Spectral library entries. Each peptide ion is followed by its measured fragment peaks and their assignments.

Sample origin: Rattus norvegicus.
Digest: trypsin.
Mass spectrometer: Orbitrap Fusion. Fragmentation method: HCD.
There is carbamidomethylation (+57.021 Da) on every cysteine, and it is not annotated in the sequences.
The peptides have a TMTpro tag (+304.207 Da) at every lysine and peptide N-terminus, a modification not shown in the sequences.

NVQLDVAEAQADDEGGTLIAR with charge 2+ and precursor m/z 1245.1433
138.06	21	?
158.09	6	y1-NH3
160.57	5	?
164.40	4	?
173.50	76	?
175.12	40	y1
189.88	5	?
204.09	7	?
215.66	4	?
216.10	5	int(GGT)
230.17	24	?
232.18	5	?
233.18	6	?
242.15	5	int(QL)
246.16	10	y2
249.73	5	?
263.16	5	?
274.09	6	?
288.20	23	?
305.21	31	cleaved tag
318.65	5	?
348.26	7	?
359.24	7	y3
366.14	6	?
391.26	12	a1
392.25	6	?
419.26	100	b1
420.24	11	?
426.26	5	?
451.32	20	?
490.33	40	a2
518.33	52	b2
535.35	7	?
618.39	9	a3
645.87	5	?
646.38	76	b3
647.36	6	?
651.40	6	?
687.41	25	y7
705.84	5	?
707.52	5	?
731.47	9	a4
755.36	5	?
759.47	31	b4
816.46	77	y8
847.33	5	?
851.50	10	?
857.47	6	b5-NH3
874.49	77	b5
931.48	46	y9
973.56	31	b6
1002.52	8	?
1010.56	5	?
1044.60	16	b7
1117.55	13	y11
1173.64	13	b8
1236.63	16	prec-NH3++
1277.39	5	?
1289.72	29	?
1316.64	28	y13
1445.68	9	y14
1516.72	22	y15
1615.79	23	y16
1730.82	11	y17
Match probability: 99%

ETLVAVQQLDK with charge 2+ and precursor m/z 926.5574
147.11	4	?
173.15	5	?
173.50	17	?
179.17	5	?
187.11	15	?
215.10	3	?
226.12	3	?
228.13	4	int(VQ)
230.17	46	?
232.18	6	?
233.18	18	?
246.18	4	?
248.19	4	?
257.12	6	int(QQ)
299.17	4	int(AVQ)
305.21	40	cleaved tag
314.21	3	int(TLV)
388.29	19	?
406.26	13	a1
434.26	64	b1
451.32	100	y1
491.28	5	?
507.31	5	a2
517.29	5	b2-H2O
535.30	51	b2
566.35	32	y2
604.36	5	?
620.39	15	a3
630.38	11	b3-H2O
648.39	74	b3
679.43	24	y3
719.46	10	a4
747.46	68	b4
789.48	4	y4-H2O
790.46	5	y4-NH3
807.49	17	y4
818.49	62	b5
890.57	4	?
917.56	26	b6
918.05	4	?
918.52	3	y5-NH3
919.52	10	?
935.55	15	y5
1034.62	14	y6
1045.62	11	b7
1046.62	13	b7 isotope
1062.65	4	?
1105.65	14	y7
1106.66	25	?
1173.68	4	b8
1174.68	8	?
1204.72	5	y8
1205.73	10	?
1287.76	3	?
1318.81	4	?
1402.80	10	?
1419.86	8	?
1623.94	4	?
1674.95	4	?
1691.97	9	?
1692.97	16	?
1695.98	9	?
1696.98	11	?
1697.99	16	?
Match probability: 99%